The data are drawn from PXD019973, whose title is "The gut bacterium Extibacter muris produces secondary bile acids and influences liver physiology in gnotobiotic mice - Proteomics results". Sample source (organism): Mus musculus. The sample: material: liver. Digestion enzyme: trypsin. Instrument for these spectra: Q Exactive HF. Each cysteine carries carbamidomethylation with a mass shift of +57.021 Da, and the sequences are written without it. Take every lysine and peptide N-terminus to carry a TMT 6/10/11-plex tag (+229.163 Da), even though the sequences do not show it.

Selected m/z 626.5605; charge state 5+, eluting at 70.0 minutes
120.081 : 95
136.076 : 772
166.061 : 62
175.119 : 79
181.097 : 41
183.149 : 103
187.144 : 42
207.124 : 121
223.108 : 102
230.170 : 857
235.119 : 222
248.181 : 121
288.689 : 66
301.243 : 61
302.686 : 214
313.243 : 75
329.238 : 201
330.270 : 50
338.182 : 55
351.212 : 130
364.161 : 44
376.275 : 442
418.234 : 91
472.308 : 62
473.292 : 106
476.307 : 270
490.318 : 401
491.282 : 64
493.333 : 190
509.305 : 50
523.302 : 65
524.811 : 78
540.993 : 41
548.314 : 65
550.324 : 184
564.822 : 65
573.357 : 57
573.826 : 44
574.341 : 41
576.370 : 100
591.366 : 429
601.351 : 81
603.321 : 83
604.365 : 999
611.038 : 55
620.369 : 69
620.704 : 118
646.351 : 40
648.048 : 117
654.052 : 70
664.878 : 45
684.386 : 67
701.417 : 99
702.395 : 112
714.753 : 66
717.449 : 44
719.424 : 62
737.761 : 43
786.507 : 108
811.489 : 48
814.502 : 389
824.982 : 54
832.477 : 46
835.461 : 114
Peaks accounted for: 376.275 y1 +K, 490.318 y2 +N, 591.366 y3 +T, 719.424 y4 +Q, 329.238 b1 +V, 476.307 b2 +F, 604.365 b3 +Q, 701.417 b4 +P, 814.502 b5 +L, 524.811 b7^2 +PH, 646.351 b9^2 +EN, 824.982 b10^2 +K, 550.324 b10^3, 620.369 b12^3 +PL, 654.052 b13^3 +T, 472.308 y2-18, 473.292 y2-17, 573.357 y3-18, 574.341 y3-17, 702.395 y4-17, 351.212 y4-18^2, 684.386 b4-17, 301.243 a1, 576.370 a3, 786.507 a5, 207.124 internal PH-28, 235.119 internal PH, 364.161 internal PHE, 601.351 internal ENK, 835.461 internal PHENK, 120.081 imm F, 136.076 imm Y, 230.170 tag ion, 620.704 b12^3 isotope
What it could be:
1) VFQPLPHENKPLTLSSYQTNK	very strong, 99%
Modifications: only the fixed ones; Formula: C135[13C]12H233N32[15N]3O39; Error: +0.7 ppm; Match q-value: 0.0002; Organism: Mus musculus